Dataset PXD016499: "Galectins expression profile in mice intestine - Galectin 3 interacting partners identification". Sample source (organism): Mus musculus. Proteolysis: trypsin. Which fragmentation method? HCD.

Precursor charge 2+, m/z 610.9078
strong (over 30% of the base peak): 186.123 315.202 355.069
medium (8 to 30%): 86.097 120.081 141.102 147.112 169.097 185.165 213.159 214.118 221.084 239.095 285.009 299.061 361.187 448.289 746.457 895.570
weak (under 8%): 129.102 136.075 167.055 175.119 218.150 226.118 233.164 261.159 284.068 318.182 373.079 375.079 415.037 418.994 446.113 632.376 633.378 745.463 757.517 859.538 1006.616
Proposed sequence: VILPQVLLGLR
P(correct): 90%
Modifications: none | Theoretical neutral mass: 1219.8016 Da | Precursor mass error: -0.5 ppm | Explained intensity: 15% | Bonds covered: 3 of 10 | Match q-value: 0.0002 | Source protein: Protein-associating with the carboxyl-terminal domain of ezrin (Scyl3, Q9DBQ7) | Residues: 376-386 | Precursor neutral mass: 1219.801 Da
Peak annotations: 175.12 y1, 895.57 y8, 448.29 y8^2, 213.16 b2, 185.17 a2, 86.10 immonium L/I
Probable co-eluting peptide: NVFLLGFIPAK (2+), giving 147.11 y1, 214.12 b2, 218.15 y2, 315.20 y3, 361.19 b3, 632.38 y6, 745.46 y7